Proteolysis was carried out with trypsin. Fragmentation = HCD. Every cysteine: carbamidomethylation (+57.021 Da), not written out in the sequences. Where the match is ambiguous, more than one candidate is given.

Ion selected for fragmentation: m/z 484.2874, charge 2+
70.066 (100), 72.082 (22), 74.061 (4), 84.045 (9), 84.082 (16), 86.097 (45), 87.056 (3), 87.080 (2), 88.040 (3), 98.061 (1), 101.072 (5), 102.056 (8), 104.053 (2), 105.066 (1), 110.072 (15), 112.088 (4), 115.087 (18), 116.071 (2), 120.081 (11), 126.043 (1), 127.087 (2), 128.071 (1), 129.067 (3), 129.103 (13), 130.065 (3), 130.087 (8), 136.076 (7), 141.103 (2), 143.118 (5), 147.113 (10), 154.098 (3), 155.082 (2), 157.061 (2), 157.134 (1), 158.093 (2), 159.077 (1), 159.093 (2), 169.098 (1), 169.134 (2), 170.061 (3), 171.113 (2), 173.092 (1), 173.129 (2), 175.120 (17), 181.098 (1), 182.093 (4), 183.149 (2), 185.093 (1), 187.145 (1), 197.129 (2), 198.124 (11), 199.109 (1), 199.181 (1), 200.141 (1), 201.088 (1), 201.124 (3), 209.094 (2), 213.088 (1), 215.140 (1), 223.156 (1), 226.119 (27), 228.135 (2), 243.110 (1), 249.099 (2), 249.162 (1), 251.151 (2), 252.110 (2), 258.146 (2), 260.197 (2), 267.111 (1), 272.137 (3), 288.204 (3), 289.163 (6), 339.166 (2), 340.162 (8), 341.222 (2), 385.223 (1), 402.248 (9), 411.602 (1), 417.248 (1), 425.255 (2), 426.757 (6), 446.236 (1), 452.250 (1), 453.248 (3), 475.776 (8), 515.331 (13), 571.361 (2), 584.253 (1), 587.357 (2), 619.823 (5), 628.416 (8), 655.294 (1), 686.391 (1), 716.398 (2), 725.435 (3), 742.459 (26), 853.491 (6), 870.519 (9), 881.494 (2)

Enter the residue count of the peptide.
Residues: 8.

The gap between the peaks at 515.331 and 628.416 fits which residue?
A difference of 113.085 is observed; it matches leucine or isoleucine (L/I), residue mass 113.084.

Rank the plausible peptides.
PQNLLINR
Est. probability: 99%
Runners-up: none close

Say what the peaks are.
  175.120 y1
  289.163 y2
  402.248 y3
  515.331 y4
  628.416 y5
  742.459 y6
  870.519 y7
  226.119 b2
  340.162 b3
  453.248 b4
  158.093 y1-NH3
  272.137 y2-NH3
  385.223 y3-NH3
  725.435 y6-NH3
  853.491 y7-NH3
  209.094 b2-NH3
  198.124 a2
  425.255 a4
  475.776 precursor-NH3 2+
  200.141 int NL-CO
  228.135 int NL
  243.110 int QN
  341.222 int NLL
  70.066 immonium P
  84.045 immonium Q-NH3
  86.097 immonium L/I
  87.056 immonium N
  101.072 immonium Q
  112.088 immonium R-NH3

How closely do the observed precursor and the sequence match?
The calculated value is m/z 484.2878, and the resulting error is -0.8 ppm.